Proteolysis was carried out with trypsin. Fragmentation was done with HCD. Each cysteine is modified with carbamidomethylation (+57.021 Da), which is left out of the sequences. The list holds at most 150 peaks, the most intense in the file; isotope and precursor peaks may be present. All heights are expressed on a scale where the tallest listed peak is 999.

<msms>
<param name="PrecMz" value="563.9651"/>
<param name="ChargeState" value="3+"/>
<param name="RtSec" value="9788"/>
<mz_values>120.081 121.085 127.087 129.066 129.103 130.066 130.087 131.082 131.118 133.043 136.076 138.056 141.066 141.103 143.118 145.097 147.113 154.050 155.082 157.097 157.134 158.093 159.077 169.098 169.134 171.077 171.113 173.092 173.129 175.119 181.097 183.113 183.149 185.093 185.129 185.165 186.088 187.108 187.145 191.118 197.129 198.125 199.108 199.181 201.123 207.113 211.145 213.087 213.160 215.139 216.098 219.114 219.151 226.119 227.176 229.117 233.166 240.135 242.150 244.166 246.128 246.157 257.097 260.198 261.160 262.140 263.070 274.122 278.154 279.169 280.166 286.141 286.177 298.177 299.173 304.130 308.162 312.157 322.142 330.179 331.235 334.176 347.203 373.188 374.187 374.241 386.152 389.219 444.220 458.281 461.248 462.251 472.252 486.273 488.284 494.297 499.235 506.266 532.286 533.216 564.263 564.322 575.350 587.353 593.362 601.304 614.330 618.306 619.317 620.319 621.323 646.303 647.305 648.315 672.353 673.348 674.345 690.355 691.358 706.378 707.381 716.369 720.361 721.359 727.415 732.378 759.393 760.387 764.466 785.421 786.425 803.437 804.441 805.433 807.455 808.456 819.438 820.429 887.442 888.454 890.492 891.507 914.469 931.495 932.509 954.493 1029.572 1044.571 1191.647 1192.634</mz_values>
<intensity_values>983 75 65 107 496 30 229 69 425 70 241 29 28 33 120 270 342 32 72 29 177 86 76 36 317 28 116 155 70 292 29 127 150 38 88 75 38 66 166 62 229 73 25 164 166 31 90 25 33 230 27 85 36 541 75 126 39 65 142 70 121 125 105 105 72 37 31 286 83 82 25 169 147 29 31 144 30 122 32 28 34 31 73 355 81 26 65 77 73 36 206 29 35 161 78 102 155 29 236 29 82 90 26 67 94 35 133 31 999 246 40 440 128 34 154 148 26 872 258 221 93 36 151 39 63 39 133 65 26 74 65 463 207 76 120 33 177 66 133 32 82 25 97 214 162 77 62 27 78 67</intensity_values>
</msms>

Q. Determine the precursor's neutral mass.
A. Multiplying (m/z − 1.00728) by 3 gives a neutral mass of 1688.873 Da.

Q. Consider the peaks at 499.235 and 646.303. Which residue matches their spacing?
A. The gap amounts to 147.068; the matching residue is phenylalanine (F) at residue mass 147.068.

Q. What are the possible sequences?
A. LCPQFLQLASANTAR
Estimated confidence: very strong, 99%

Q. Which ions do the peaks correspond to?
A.
imm(F) 120.081
imm(F) M+1 121.085
imm(C(cam)) 133.043
y1-17 158.093
y1 175.119
a2 246.128
y2 246.157
b2 274.122
y3-17 330.179
y3 347.203
internal-PQF 373.188
internal-CPQ 386.152
internal-QFL 389.219
y4-17 444.220
y4 461.248
y4 M+1 462.251
internal-PQFL 486.273
b4 499.235
y5 532.286
internal-CPQF 533.216
y6-18 601.304
internal-PQFLQ 614.330
a5 618.306
y6 619.317
y6 M+1 620.319
y6 M+2 621.323
b5 646.303
b5 M+1 647.305
y7 690.355
y7 M+1 691.358
internal-PQFLQL 727.415
b6 759.393
y8-18 785.421
y8-18 M+1 786.425
y8 803.437
y8 M+1 804.441
b7 887.442
b7 M+1 888.454
y9-17 914.469
y9 931.495
y10 1044.571
y11 1191.647

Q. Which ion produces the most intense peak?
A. That's y6 at m/z 619.317, in other words the last 6 residues (SANTAR), charge 1+.

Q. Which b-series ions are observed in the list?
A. b2, b4, b5, b6 and b7.

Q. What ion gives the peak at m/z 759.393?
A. The ion b6 accounts for m/z 759.393: the first 6 residues (LCPQFL), charge 1+.

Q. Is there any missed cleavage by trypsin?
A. No.